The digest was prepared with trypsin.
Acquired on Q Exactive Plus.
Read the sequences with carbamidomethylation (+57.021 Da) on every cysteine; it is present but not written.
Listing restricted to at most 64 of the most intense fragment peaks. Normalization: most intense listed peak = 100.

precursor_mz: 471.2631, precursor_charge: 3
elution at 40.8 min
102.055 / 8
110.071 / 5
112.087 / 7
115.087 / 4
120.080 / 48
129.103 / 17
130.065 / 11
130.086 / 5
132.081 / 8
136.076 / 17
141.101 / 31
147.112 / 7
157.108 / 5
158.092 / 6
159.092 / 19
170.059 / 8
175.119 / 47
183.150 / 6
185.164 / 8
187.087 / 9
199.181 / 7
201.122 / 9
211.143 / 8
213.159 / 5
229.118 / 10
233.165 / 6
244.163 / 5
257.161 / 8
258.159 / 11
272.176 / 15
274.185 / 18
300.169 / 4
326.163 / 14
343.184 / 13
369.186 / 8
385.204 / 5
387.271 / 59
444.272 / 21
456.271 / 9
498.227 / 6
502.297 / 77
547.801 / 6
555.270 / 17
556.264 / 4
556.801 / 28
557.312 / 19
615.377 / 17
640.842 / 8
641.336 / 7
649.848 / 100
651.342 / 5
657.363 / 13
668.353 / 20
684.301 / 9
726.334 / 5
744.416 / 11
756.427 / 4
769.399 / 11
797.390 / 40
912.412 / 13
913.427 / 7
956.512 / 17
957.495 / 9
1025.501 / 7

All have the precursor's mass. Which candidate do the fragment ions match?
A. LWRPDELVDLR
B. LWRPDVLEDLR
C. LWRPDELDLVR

C: LWRPDELDLVR. Matched b and y ions by option: 11 for A, 8 for B and 14 for C.

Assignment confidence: secure
Assignments: 102.06 imm(E), 112.09 imm(R-NH3), 157.11 y1-H2O, 158.09 y1-NH3, 159.09 imm(W), 175.12 y1, 185.16 int. LV-CO, 201.12 int. LD-CO, 213.16 int. LV, 229.12 int. LD, 257.16 y2-NH3, 272.18 a2, 274.19 y2, 300.17 b2, 326.16 b5-NH3++, 343.18 int. WR, 369.19 int. RPD, 387.27 y3, 456.27 b3, 498.23 int. RPDE, 502.30 y4, 547.80 y9-H2O++, 556.80 y9++, 615.38 y5, 640.84 y10-H2O++, 641.34 y10-NH3++, 649.85 y10++, 668.35 b5, 744.42 y6, 769.40 a6, 797.39 b6, 956.51 y8, 1025.50 b8